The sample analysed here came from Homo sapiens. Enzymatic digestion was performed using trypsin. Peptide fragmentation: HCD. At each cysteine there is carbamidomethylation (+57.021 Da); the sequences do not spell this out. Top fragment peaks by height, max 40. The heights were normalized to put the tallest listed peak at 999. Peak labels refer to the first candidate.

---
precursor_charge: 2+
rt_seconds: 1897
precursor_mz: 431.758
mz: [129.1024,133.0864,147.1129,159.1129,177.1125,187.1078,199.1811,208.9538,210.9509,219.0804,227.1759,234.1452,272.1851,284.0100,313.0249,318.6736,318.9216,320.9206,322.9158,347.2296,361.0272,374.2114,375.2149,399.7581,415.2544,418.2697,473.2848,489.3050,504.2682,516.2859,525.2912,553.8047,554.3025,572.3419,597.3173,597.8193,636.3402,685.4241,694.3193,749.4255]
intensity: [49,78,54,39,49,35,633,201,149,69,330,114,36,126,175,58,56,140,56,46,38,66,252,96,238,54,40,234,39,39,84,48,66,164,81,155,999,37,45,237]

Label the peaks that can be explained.
  129.1024 y1-H2O
  147.1129 y1
  199.1811 a2
  219.0804 internal M(+15.99)A
  227.1759 b2
  234.1452 y2
  318.6736 y6 2+
  347.2296 y3
  374.2114 b3
  375.2149 y7 2+
  399.7581 precursor-CH4SO 2+
  418.2697 y4
  489.3050 y5
  516.2859 b5
  572.3419 y6-CH4SO
  636.3402 y6
  685.4241 y7-CH4SO
  749.4255 y7

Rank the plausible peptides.
LLM(+15.99)AAISK
ID confidence: 0.99
Alternatives: none

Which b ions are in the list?
b2, b3 and b5.

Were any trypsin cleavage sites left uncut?
Count: 0.

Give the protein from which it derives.
DIS3-like exonuclease 1 (DIS3L, Q8TF46), residues 810 to 817.

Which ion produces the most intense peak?
Peak at m/z 636.3402, assigned y6: the last 6 residues (MAAISK), charge 1+.